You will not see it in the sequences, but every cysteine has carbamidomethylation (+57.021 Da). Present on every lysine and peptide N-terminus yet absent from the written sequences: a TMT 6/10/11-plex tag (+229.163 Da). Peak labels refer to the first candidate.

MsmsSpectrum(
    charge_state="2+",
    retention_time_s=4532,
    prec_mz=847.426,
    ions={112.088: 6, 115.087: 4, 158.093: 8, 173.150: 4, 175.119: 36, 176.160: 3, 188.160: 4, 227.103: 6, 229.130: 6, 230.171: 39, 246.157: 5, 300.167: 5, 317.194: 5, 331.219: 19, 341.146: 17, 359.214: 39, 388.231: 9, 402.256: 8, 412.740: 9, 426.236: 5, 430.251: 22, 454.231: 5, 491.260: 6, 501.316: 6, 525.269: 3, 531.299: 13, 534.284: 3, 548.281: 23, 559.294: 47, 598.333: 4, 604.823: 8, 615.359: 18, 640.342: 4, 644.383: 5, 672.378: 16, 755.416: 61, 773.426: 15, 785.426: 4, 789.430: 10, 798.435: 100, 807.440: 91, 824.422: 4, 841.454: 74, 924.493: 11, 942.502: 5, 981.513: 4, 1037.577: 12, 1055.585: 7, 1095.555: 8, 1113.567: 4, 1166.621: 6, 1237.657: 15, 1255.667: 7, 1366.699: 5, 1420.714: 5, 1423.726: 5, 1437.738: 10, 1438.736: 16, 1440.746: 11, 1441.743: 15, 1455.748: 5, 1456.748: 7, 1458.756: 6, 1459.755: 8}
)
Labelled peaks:
ion	m/z
y1 +R	175.119
y2 +A	246.157
y3 +A	317.194
y4 +A	388.231
y5 +I	501.316
y6 +N	615.359
y8 +PE	841.454
b1 +E	359.214
b2 +A	430.251
b3 +E	559.294
b4 +L	672.378
y1-NH3	158.093
y2-NH3	229.130
y3-NH3	300.167
y6-NH3	598.333
y8-NH3	824.422
y9-H3PO4	924.493
y10-H3PO4	1037.577
y11-H3PO4	1166.621
y12-H3PO4	1237.657
b5-H3PO4	755.416
b7-H3PO4	981.513
b8-H3PO4	1095.555
a1	331.219
a2	402.256
a3	531.299
a4	644.383
prec-H3PO4++	798.435
internal PE	227.103
internal PEN	341.146
internal PENI	454.231
internal PENIA	525.269
imm R-NH3	112.088
tag ion	230.171
Ranking:
1) EAELT[Phospho]PENIAAAR (99%)
Molecular formula: C66[13C]4H118N18[15N]O27P | Monoisotopic mass: 1692.8287 Da | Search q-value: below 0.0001 | Source protein: Microtubule-associated protein 1A (Map1a, Q9QYR6) | Taxon: Mus musculus

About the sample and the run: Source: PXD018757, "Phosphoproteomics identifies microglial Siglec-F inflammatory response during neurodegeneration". organism=Mus musculus. Sample details: method: TMT labelled, phosphopeptide enrichment, LC-MS/MS. Proteolysis: trypsin. Fragmentation was carried out by HCD.